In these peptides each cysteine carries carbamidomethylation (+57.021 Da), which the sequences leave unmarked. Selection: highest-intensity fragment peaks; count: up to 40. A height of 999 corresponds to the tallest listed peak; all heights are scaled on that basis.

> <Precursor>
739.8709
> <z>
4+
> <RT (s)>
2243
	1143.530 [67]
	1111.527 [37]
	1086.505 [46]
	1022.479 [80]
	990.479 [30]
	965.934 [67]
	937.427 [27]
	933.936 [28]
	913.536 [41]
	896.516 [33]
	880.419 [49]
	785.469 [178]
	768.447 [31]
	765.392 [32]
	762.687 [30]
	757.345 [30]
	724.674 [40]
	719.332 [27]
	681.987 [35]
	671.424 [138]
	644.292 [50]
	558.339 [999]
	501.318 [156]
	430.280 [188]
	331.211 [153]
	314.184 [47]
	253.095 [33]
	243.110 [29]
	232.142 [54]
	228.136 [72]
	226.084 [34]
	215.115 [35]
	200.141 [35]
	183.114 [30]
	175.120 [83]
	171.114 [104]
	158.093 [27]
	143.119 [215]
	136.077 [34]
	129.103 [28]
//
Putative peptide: GLENTLHDAKHWHDM[+15.9949]ELQNLGAVVGR, probability 95%
Mods: oxidation on M15; Elemental formula: C127H198N40O40S; Error: +4.6 ppm; Matched intensity: 89%; Cleavages seen: 13 of 25; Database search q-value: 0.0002; Neutral mass: 2955.454 Da; Stretches of unproven order: G1-L2, E3-H7, A9-E16
Peaks accounted for:
143.119: a2+
158.093: y1-NH3+
171.114: b2+
175.120: y1+
200.141: internal-AK
215.115: y2-NH3+
228.136: internal-NL
232.142: y2+
243.110: internal-QN
253.095: internal-HD
314.184: y3-NH3+
331.211: y3+
430.280: y4+
501.318: y5+
558.339: y6+
644.292: b16+++
671.424: y7+
681.987: b17+++
724.674: b18+++
762.687: b19+++
765.392: b7+
768.447: y8-NH3+
785.469: y8+
880.419: b8+
965.934: b16++
1022.479: b17++
1086.505: b18++
1143.530: b19++

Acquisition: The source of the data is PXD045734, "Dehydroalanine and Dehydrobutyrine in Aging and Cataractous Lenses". Sample organism: Homo sapiens. Sample details: material: lens fiber cells; extract: urea-insoluble fraction. enzyme=trypsin. Note that the data were acquired on Q Exactive with HCD fragmentation.